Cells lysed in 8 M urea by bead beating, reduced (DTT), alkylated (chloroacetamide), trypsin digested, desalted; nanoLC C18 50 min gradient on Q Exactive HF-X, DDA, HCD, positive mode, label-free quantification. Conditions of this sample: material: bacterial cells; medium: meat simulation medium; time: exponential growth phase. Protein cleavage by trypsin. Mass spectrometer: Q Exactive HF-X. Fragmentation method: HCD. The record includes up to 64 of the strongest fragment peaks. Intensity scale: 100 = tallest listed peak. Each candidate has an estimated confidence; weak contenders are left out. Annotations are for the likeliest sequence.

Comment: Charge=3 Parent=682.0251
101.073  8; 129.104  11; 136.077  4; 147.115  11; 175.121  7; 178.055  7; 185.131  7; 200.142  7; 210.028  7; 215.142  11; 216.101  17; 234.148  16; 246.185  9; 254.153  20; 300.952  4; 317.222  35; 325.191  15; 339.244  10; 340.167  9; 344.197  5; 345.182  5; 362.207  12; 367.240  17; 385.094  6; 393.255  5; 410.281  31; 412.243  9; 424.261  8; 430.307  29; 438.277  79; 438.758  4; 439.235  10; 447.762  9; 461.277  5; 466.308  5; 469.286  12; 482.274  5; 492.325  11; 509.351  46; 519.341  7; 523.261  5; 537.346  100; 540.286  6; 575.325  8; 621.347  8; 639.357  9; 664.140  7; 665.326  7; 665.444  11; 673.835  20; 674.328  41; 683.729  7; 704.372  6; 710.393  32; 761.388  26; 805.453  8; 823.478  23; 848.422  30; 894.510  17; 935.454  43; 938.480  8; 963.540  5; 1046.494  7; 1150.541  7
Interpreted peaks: 147.115 is y1 | 234.148 is y2 | 362.207 is y3 | 461.277 is y4 | 575.325 is y5 | 704.372 is y6 | 761.388 is y7 | 848.422 is y8 | 935.454 is y9 | 1150.541 is y11 | 340.167 is b3 | 439.235 is b4 | 540.286 is b5 | 639.357 is b6 | 710.393 is b7 | 823.478 is b8 | 412.243 is b8^2 | 894.510 is b9 | 447.762 is b9^2 | 129.104 is y1-H2O | 344.197 is y3-H2O | 345.182 is y3-NH3 | 1046.494 is y10-NH3 | 523.261 is y10-H2O^2 | 621.347 is b6-H2O | 438.758 is b9-H2O^2 | 963.540 is b10-H2O | 482.274 is b10-H2O^2 | 101.073 is Imm-Q
Best candidate: TTHVTVALASQSSGENVQSK
Assignment confidence: 99%
Next best: n/a
Mods: none
Molecular formula: C84H142N26O33
Calculated monoisotopic mass: 2043.0233 Da
Matched intensity: 36%
Cleavages seen: 16 of 19
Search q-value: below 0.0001